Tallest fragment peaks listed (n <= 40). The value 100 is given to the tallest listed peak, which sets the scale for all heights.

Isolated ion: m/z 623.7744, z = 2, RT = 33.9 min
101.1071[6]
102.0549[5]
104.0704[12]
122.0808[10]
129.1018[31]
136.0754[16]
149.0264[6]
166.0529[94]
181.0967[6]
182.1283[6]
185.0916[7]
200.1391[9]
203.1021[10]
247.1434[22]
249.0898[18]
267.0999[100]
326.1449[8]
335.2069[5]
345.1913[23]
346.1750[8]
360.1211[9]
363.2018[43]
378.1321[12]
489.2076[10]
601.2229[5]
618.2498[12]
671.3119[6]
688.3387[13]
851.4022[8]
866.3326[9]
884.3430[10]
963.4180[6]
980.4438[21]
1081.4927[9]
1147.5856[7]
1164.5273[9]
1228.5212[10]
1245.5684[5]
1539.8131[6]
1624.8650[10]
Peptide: KAYPNNYETM(ox) [firm]
Modifications: oxidation on M10
Theoretical neutral mass: 1245.5336 Da
Matched intensity: 75%
Bond coverage: 6 of 9
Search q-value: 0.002
Species: Homo sapiens
Neutral mass: 1245.534 Da
Residues the ladder does not order: K1-A2, P4-N6
Annotation: 166.0529 [y1 +M(ox)], 267.0999 [y2 +T], 884.3430 [y7], 200.1391 [b2 +KA], 363.2018 [b3 +Y], 688.3387 [b6 +PNN], 851.4022 [b7 +Y], 980.4438 [b8 +E], 1081.4927 [b9 +T], 203.1021 [y2-CH4SO], 249.0898 [y2-H2O], 378.1321 [y3-H2O], 866.3326 [y7-H2O], 182.1283 [b2-H2O], 345.1913 [b3-H2O], 346.1750 [b3-NH3], 671.3119 [b6-NH3], 963.4180 [b8-NH3], 101.1071 [a1], 335.2069 [a3], 326.1449 [internal-PNN], 489.2076 [internal-YPNN], 618.2498 [internal-PNNYE], 102.0549 [Imm-E], 136.0754 [Imm-Y]

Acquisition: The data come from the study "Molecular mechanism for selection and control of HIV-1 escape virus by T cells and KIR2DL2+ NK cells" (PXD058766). Species in the dataset: Homo sapiens and Human immunodeficiency virus 1. The sample: strain: CD4.221-C*12:02; material: B lymphoblastoid cells; treatment: HIV-1 NL4-3 infection; genotype: virus wild type; time: 3 days post infection; extract: HLA class I peptides (W6/32 immunoprecipitation); fraction: even fraction pool. Protease: none. Instrument = Q Exactive HF.